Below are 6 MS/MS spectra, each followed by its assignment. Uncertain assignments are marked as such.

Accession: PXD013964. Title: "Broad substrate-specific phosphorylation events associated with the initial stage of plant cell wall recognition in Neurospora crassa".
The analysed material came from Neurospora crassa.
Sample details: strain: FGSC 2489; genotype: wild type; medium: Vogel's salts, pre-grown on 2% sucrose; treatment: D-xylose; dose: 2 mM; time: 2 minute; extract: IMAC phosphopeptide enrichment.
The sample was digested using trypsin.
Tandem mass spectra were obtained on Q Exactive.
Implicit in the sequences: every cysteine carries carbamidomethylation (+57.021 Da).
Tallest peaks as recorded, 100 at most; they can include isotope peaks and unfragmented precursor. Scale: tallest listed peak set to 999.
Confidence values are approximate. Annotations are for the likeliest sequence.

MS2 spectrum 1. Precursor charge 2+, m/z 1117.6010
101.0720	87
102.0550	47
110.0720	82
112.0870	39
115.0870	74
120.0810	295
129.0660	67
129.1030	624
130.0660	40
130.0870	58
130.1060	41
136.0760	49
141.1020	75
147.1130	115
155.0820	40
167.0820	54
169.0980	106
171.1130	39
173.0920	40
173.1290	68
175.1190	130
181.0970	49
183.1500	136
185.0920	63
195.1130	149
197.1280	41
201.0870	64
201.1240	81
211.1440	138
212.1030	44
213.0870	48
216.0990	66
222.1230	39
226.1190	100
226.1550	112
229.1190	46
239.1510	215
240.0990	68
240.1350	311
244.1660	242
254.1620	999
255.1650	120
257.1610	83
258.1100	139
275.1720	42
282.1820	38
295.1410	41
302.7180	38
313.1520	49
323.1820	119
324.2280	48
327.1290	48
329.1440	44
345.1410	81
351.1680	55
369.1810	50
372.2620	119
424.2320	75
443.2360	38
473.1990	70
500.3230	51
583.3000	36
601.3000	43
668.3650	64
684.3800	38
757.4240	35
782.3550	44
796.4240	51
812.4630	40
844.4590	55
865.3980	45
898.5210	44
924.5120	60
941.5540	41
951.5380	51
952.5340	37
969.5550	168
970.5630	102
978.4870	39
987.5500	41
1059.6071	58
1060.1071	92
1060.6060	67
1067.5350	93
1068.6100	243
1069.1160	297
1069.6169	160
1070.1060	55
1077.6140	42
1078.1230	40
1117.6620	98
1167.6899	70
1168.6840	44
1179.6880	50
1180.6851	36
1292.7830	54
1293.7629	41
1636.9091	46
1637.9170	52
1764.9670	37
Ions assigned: b2 (254.1620); y1-H2O (129.1030); prec-H3PO4++ isotope (1069.1160); imm F (120.0810); prec-H3PO4++ (1068.6100); y2 (244.1660); b9-H3PO4 (969.5550); prec-H3PO4++ 2nd isotope (1069.6169); internal GAE (258.1100); b2 isotope (255.1650); y3 (372.2620); b3-H3PO4 (323.1820); y1 (147.1130); y2-H2O (226.1550); b9-H3PO4 isotope (970.5630); b9 (1067.5350); imm Q (101.0720); internal SGAE (345.1410); b4-H3PO4 (424.2320); y11 (1167.6899); internal GAE-H2O (240.0990); internal SGA (216.0990); y1-NH3 (130.0870); y8 (844.4590); b12-H3PO4 (1292.7830); b16-H3PO4 isotope (1637.9170); y4 (500.3230); b11-H3PO4 (1179.6880); internal PII (324.2280); imm E (102.0550); b16-H3PO4 (1636.9091); b7-H2O (865.3980); b6 (782.3550); y11 isotope (1168.6840); b8-H3PO4 (898.5210); y1-H2O isotope (130.1060); b8-H2O (978.4870); imm R-NH3 (112.0870); b6-H3PO4 (684.3800); internal LAP (282.1820); b17-H3PO4 (1764.9670); b11-H3PO4 isotope (1180.6851); y7 (757.4240)
Putative peptide: RPS(+79.97)TFLTLAPIISGAEQKPK
Confidence in the match: 70%
Alternatives: RPST(+79.97)FLTLAPIISGAEQKPK, probability 25%
The fragments leave the site open.

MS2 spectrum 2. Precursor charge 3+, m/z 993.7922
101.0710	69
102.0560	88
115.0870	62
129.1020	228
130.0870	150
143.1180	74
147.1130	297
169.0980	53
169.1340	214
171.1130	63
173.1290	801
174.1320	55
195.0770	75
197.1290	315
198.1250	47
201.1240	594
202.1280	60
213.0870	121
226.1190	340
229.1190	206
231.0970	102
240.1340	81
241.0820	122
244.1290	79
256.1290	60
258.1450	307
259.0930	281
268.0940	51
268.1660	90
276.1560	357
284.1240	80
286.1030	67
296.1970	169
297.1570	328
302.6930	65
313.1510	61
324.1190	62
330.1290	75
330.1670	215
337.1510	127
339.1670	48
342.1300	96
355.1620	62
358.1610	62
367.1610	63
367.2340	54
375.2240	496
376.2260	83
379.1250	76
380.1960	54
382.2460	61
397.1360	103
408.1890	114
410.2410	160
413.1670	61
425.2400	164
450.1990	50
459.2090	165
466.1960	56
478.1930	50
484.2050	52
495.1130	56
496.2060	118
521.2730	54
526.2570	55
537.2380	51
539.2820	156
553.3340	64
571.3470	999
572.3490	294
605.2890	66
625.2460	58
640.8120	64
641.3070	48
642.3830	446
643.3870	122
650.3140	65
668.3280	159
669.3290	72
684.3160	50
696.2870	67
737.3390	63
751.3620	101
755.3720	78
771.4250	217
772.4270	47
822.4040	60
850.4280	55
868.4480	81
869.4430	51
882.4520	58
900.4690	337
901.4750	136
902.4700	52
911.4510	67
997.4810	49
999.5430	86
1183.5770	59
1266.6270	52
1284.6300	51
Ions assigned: y5 (571.3470); a2 (173.1290); b2 (201.1240); y3 (375.2240); y6 (642.3830); y2 (276.1560); internal PQ (226.1190); y8 (900.4690); internal PQA (297.1570); internal PV (197.1290); y2-H2O (258.1450); y1 (147.1130); y5 isotope (572.3490); internal EE (259.0930); y1-H2O (129.1020); y7 (771.4250); b3 (330.1670); internal PV-CO (169.1340); internal VE (229.1190); internal PVV (296.1970); b4 (459.2090); internal PVVE (425.2400); internal PQAL (410.2410); internal PQALEE (668.3280); internal PQALE (539.2820); y1-NH3 (130.0870); y8 isotope (901.4750); internal EPQ-H2O (337.1510); y6 isotope (643.3870); internal EE-H2O (241.0820); internal ET-H2O (213.0870); internal ET (231.0970); internal APV (268.1660); imm E (102.0560); y9 (999.5430); y3 isotope (376.2260); b8 (868.4480); internal TAA (244.1290); internal EEA (330.1290); internal AV-CO (143.1180); internal PQALEE isotope (669.3290); imm Q (101.0710); y5-H2O (553.3340); internal AV (171.1130); internal EPQ (355.1620); internal VEE (358.1610); b2 isotope (202.1280); y11-H3PO4 (1183.5770); y8-H2O (882.4520); a2 isotope (174.1320); b8-H2O (850.4280); internal APVV (367.2340); internal AP (169.0980); internal EEPQ (484.2050); y12-H3PO4 (1284.6300); b6 (684.3160); b9 (997.4810); y7 isotope (772.4270); internal PQ-CO (198.1250)
Putative peptide: TVEEPQALEETAAVETS(+79.97)DVEEAPVVEK
Confidence in the match: 65%
Alternatives: TVEEPQALEETAAVET(+79.97)SDVEEAPVVEK, probability 25%; TVEEPQALEET(+79.97)AAVETSDVEEAPVVEK, probability 10%
The fragments leave the site open.

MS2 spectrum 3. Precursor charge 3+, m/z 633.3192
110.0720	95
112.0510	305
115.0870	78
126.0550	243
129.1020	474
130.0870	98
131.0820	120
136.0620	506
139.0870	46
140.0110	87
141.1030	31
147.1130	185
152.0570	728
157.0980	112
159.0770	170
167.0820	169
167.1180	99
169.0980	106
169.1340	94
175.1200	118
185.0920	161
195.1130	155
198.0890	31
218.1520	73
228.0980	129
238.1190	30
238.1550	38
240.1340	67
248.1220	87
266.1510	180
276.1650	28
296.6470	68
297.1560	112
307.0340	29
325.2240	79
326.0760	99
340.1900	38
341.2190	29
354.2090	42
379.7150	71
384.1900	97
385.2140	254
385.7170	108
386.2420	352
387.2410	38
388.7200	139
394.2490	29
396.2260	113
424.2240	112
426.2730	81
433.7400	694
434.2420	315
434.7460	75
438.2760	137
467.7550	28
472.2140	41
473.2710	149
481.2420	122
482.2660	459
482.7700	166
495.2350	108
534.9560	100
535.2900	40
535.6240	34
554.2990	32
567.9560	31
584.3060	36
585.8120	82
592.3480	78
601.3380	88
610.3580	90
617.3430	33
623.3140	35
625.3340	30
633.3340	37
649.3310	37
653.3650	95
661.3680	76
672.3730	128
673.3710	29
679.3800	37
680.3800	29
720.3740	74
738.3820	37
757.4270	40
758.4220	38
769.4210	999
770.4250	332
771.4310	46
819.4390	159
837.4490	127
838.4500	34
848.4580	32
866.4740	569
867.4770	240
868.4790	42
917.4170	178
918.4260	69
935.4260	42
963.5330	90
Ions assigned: y8 (769.4210); y9++ (433.7400); y9 (866.4740); y1-H2O (129.1020); y10++ (482.2660); y4 (386.2420); y8 isotope (770.4250); y9++ isotope (434.2420); y8++ (385.2140); y9 isotope (867.4770); y1 (147.1130); internal PPA (266.1510); b9-H2O (917.4170); b2 (159.0770); internal PS-H2O (167.0820); y10++ isotope (482.7700); internal PS (185.0920); internal PP (195.1130); y5 (473.2710); b3-H3PO4 (228.0980); y7 (672.3730); b9-H3PO4 (837.4490); internal PPAQS (481.2420); a2 (131.0820); b5-H3PO4 (424.2240); internal PS-CO (157.0980); internal PAQ (297.1560); y8++ isotope (385.7170); internal PA (169.0980); b3 (326.0760); internal PP-CO (167.1180); y1-NH3 (130.0870); internal PAQS (384.1900); b7-H3PO4 (653.3650); y10 (963.5330); internal PVKTPS (610.3580); y6 (601.3380); internal PVKT (426.2730); internal PVK (325.2240); y9++ 2nd isotope (434.7460); y2 (218.1520); b9-H2O isotope (918.4260); internal PAA (240.1340); y8 2nd isotope (771.4310); b9 (935.4260); y9 2nd isotope (868.4790); y6-NH3 (584.3060); b9-H3PO4 isotope (838.4500); y9-H2O (848.4580); internal PA-CO (141.1030); y7 isotope (673.3710); b10-H3PO4++ (467.7550)
Putative peptide: SAS(+79.97)PVKTPSPPPAQSPAAK
Confidence in the match: 95%
Explained intensity: 67% | Order not fixed by the main ion series: S1-A2, P4-S9, P16-A17

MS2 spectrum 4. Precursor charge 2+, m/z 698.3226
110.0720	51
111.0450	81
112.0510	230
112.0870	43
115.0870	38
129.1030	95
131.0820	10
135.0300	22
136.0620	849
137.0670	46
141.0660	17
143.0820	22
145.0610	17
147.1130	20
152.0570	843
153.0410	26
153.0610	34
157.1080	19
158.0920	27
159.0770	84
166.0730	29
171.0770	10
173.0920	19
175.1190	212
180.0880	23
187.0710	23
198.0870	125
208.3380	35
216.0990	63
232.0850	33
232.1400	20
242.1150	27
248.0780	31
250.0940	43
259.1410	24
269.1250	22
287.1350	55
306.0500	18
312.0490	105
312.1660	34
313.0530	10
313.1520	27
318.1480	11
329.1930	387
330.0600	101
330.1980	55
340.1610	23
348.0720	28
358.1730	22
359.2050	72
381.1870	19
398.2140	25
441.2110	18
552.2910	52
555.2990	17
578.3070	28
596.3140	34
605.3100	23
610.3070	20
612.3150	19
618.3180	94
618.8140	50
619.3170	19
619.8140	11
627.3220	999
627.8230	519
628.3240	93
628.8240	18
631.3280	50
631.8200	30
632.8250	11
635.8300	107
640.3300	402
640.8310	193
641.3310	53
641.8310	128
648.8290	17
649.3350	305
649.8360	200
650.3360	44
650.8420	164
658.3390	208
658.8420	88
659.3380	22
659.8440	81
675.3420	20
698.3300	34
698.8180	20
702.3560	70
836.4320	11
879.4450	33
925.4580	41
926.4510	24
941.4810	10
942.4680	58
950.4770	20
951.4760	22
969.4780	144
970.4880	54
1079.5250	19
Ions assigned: y3 (329.1930); prec-H3PO4++ (649.3350); y1 (175.1190); prec-H3PO4++ isotope (649.8360); b11-H3PO4 (969.4780); b3-H2O (198.0870); b8 (702.3560); b3 (216.0990); b4 (287.1350); y3 isotope (330.1980); b11-H3PO4 isotope (970.4880); prec-H3PO4++ 2nd isotope (650.3360); imm R-NH3 (112.0870); y3-NH3 (312.1660); y6-H3PO4 (596.3140); y1-NH3 (158.0920); y4-H3PO4 (398.2140); a4 (259.1410); b5-H2O (340.1610); b4-H2O (269.1250); b5 (358.1730); y2 (232.1400); y1-H2O (157.1080); b6-H2O (441.2110); b2 (145.0610)
Putative peptide: GSAAATSRPTS(+79.97)PGR
Confidence in the match: 95%
Explained intensity: 23% | Order not fixed by the main ion series: G1-S2, T6-R8, P9-S11

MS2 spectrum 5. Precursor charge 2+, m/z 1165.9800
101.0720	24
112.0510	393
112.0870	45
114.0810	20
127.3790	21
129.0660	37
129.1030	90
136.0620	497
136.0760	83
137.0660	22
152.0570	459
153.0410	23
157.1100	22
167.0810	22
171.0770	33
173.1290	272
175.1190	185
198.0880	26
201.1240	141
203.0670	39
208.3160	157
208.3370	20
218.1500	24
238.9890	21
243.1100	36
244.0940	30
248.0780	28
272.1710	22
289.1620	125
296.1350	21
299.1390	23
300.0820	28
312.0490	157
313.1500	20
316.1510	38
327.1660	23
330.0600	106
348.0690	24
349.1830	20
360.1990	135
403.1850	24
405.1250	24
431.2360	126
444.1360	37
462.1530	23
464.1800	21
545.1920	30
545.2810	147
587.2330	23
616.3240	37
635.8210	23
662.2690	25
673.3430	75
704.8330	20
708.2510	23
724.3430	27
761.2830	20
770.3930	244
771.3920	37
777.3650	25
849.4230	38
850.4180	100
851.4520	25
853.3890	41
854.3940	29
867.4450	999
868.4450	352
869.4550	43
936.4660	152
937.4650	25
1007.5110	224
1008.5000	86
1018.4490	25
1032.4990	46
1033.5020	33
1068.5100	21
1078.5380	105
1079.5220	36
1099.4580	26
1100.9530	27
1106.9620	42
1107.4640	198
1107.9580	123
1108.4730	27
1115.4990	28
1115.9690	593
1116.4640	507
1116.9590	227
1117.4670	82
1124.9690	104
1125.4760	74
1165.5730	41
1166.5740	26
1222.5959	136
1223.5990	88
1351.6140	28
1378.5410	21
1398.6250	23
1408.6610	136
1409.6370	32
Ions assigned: y9 (867.4450); y9 isotope (868.4450); a2 (173.1290); y8 (770.3930); y11-H3PO4 (1007.5110); y1 (175.1190); y10-H3PO4 (936.4660); y5 (545.2810); b2 (201.1240); y14-H3PO4 (1222.5959); y16-H3PO4 (1408.6610); y3 (360.1990); y4 (431.2360); y2 (289.1620); y12-H3PO4 (1078.5380); y9-NH3 (850.4180); y14-H3PO4 isotope (1223.5990); imm Y (136.0760); y7 (673.3430); imm R-NH3 (112.0870); y9 2nd isotope (869.4550); y23-NH3++ (1106.9620); internal DS (203.0670); b3 (316.1510); internal GA (129.0660); y6 (616.3240); y8 isotope (771.3920); internal GAN (243.1100); internal GEG (244.0940); y10-H3PO4 isotope (937.4650); b7 (662.2690); internal DSDS (405.1250); internal GA-CO (101.0720); b4 (403.1850); b6-H2O (587.2330); y1-H2O (157.1100); y16-H3PO4++ (704.8330)
Putative peptide: TVDSDSGYGEGSAAS(+79.97)PPGANAANR
Confidence in the match: 99%
Explained intensity: 46% | Order not fixed by the main ion series: T1-V2, D5-G7, Y8-S15

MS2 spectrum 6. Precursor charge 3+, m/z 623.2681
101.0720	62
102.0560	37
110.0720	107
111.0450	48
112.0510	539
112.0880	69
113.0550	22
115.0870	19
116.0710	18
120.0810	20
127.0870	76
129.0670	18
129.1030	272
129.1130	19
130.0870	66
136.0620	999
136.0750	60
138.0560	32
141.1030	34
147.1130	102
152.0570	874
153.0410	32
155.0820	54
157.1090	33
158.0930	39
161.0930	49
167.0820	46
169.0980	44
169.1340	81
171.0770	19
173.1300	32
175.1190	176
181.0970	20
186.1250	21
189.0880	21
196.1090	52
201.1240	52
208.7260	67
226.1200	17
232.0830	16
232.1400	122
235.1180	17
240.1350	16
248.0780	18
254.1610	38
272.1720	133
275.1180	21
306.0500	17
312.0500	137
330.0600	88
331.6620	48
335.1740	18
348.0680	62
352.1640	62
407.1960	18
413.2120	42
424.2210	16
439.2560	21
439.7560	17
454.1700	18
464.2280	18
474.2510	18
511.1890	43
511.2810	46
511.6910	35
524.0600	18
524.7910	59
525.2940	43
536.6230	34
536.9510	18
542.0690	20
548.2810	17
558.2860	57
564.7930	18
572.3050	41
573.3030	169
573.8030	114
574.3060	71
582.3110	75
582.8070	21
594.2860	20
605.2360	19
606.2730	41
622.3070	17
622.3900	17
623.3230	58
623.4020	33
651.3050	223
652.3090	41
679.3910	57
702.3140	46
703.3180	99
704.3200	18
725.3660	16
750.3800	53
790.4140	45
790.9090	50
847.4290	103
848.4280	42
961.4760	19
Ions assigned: y7 (651.3050); y1 (175.1190); y9 (847.4290); imm R-NH3 (112.0880); y8 (750.3800); b5-H3PO4++ (331.6620); b7++ (511.1890); y9 isotope (848.4280); y7 isotope (652.3090); y1-NH3 (158.0930); b7++ isotope (511.6910); b2++ (157.1090); b4-H3PO4++ (275.1180); y6 (594.2860); y10 (961.4760); a1 (129.1130); b6++ (454.1700); y9++ (424.2210)
Putative peptide: RRS(+79.97)S(+79.97)LM(+15.99)NPVGASSSSR
Confidence in the match: 90%
Explained intensity: 14% | Order not fixed by the main ion series: S3-M6, A11-S15